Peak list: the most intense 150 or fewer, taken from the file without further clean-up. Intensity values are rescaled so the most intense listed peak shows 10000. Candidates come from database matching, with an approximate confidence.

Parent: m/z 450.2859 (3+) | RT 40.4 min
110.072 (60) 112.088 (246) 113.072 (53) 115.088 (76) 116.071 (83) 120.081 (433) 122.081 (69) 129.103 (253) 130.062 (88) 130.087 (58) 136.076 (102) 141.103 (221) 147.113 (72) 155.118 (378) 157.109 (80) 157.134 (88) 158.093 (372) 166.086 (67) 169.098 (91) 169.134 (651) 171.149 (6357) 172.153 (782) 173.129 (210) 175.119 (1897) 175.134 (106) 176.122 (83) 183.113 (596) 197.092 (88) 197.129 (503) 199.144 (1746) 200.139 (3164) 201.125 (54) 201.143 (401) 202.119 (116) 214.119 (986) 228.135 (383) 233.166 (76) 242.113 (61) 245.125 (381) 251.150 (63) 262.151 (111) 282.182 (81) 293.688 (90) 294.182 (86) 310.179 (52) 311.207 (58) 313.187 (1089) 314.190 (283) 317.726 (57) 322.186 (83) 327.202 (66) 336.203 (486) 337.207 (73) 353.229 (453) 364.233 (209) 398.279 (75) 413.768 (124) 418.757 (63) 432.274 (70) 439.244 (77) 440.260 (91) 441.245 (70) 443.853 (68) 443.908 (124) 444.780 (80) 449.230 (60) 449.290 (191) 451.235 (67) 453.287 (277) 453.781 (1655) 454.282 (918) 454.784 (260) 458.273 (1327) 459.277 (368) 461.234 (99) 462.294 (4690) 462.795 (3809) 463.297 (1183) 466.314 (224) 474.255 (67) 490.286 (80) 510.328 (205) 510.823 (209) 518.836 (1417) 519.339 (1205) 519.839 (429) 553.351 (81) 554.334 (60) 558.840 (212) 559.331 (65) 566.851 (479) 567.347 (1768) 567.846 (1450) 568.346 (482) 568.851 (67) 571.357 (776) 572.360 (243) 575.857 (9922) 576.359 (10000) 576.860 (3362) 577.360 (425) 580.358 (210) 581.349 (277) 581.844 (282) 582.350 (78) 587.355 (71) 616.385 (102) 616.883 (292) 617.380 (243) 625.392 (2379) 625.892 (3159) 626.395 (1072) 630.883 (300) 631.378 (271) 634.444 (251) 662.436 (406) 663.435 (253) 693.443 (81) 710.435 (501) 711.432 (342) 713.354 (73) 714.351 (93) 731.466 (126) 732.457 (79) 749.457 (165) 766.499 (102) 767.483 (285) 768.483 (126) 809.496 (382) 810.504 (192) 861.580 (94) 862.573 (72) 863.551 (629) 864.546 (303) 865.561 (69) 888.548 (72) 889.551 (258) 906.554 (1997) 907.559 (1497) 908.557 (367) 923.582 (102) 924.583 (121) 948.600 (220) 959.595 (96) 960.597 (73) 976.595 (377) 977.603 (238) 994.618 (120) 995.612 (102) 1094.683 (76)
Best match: VVNIPVRIPVSR - very strong
Modifications: none; Theoretical neutral mass: 1347.8351 Da; Mass error: +0.6 ppm; Intensity explained: 87%; Species: Homo sapiens; Observed mass: 1347.836 Da; Order taken from the database: P9-V10
Peaks accounted for: 112.088 -> imm R-NH3, 157.109 -> y1-H2O, 158.093 -> y1-NH3, 169.134 -> PV-CO internal, 171.149 -> a2, 172.153 -> a2+i, 175.119 -> y1, 176.122 -> y1+i, 197.129 -> PV internal, 199.144 -> b2, 200.139 -> NI-CO internal, 201.143 -> NI-CO internal+i, 214.119 -> VN internal, 228.135 -> NI internal, 245.125 -> y2-NH3, 262.151 -> y2, 313.187 -> b3, 314.190 -> b3+i, 327.202 -> VNI internal, 353.229 -> PVR internal, 364.233 -> y6^2, 413.768 -> y7^2, 440.260 -> y4-H2O, 441.245 -> y4-NH3, 453.287 -> y8-H2O^2, 453.781 -> y8-NH3^2, 454.282 -> y8-NH3^2+i, 454.784 -> y8-NH3^2+2i, 458.273 -> y4, 459.277 -> y4+i, 462.294 -> y8^2, 462.795 -> y8^2+i, 463.297 -> y8^2+2i, 466.314 -> IPVR internal, 510.328 -> y9-NH3^2, 518.836 -> y9^2, 519.339 -> y9^2+i, 519.839 -> y9^2+2i, 553.351 -> y5-H2O, 554.334 -> y5-NH3, 566.851 -> y10-H2O^2, 567.347 -> y10-NH3^2, 567.846 -> y10-NH3^2+i, 568.346 -> y10-NH3^2+2i, 568.851 -> y10-NH3^2+3i, 571.357 -> y5, 572.360 -> y5+i, 575.857 -> y10^2, 576.359 -> y10^2+i, 576.860 -> y10^2+2i, 577.360 -> y10^2+3i, 616.385 -> y11-H2O^2, 616.883 -> y11-NH3^2, 617.380 -> y11-NH3^2+i, 625.392 -> y11^2, 625.892 -> y11^2+i, 626.395 -> y11^2+2i, 662.436 -> PVRIPV internal, 663.435 -> PVRIPV internal+i, 710.435 -> y6-NH3, 711.432 -> y6-NH3+i, 809.496 -> y7-NH3, 810.504 -> y7-NH3+i, 906.554 -> y8-NH3, 907.559 -> y8-NH3+i, 908.557 -> y8-NH3+2i, 923.582 -> y8

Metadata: Sample from Homo sapiens. The proteins underwent trypsin digestion. The data were collected using HCD fragmentation.